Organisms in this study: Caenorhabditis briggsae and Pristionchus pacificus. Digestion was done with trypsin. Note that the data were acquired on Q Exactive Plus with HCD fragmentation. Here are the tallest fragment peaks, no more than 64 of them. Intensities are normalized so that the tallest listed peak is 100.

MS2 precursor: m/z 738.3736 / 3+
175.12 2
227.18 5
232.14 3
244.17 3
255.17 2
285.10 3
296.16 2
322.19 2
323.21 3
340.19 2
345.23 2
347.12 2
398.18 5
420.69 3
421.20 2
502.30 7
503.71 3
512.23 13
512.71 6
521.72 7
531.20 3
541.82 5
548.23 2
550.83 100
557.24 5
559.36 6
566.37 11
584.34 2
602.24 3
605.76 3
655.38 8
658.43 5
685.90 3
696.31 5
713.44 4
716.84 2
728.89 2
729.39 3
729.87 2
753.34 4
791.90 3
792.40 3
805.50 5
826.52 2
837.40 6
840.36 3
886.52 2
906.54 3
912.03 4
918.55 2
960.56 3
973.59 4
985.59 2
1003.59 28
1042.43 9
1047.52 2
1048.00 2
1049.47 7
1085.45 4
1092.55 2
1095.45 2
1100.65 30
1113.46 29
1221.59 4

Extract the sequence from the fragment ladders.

Precursor: m/z 738.3736; charge: 3+; neutral mass: 2212.099 Da.

From the C-terminus, the y series, with water plus one proton (19.018) as its origin:
y1 175.12: +156.10 = R
y2 232.14: +57.02 = G
y3 345.23: +113.09 = L/I
y5 559.36: +214.13 = possibly L/I + T
y6 658.43: +99.07 = V
y7 805.50: +147.07 = F
y8 906.54: +101.04 = T
y9 1003.59: +97.05 = P
y10 1100.65: +97.06 = P
Subtracting the last y ion from MH+: 1112.46 = a gap, left open

We read the b series from the N-terminus, starting from a proton (1.007):
b2 285.10: +284.09 = possibly H + M(+15.99)
b3 398.18: +113.08 = L/I
b4 512.23: +114.05 = N
b6 696.31: +184.08 = possibly P + S
b7 753.34: +57.03 = G
b8 840.36: +87.02 = S
b10 1042.43: +202.07 = possibly A + M, or D + S
b11 1113.46: +71.03 = A

Combined: (284.09 Da)LN(184.08 Da)GS(202.07 Da)APPTFV(214.13 Da)LGR. These steps give only the mass of each gap. Mass does not tell L from I, so L stands for either.

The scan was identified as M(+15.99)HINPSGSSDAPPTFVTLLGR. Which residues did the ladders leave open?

284.09: M(+15.99)H, 284.094 by calculation
184.08: PS, 184.085 by calculation
202.07: SD, 202.059 by calculation
214.13: TL, 214.132 by calculation
Its calculated mass is 2212.095 Da, and the precursor gives 2212.099.

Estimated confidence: 99%
Annotation:
175.12  y1
227.18  internal-LL
232.14  y2
285.10  b2
296.16  internal-PPT
345.23  y3
347.12  internal-GSSD
398.18  b3
420.69  b8 2+
502.30  y9 2+
512.23  b4
512.71  b10-H2O 2+
521.72  b10 2+
531.20  internal-PSGSSD
541.82  y10-H2O 2+
548.23  b11-H2O 2+
550.83  y10 2+
557.24  b11 2+
559.36  y5
605.76  b12 2+
658.43  y6
696.31  b6
753.34  b7
805.50  y7
840.36  b8
906.54  y8
985.59  y9-H2O
1003.59  y9
1042.43  b10
1049.47  b11-CH4SO
1095.45  b11-H2O
1100.65  y10
1113.46  b11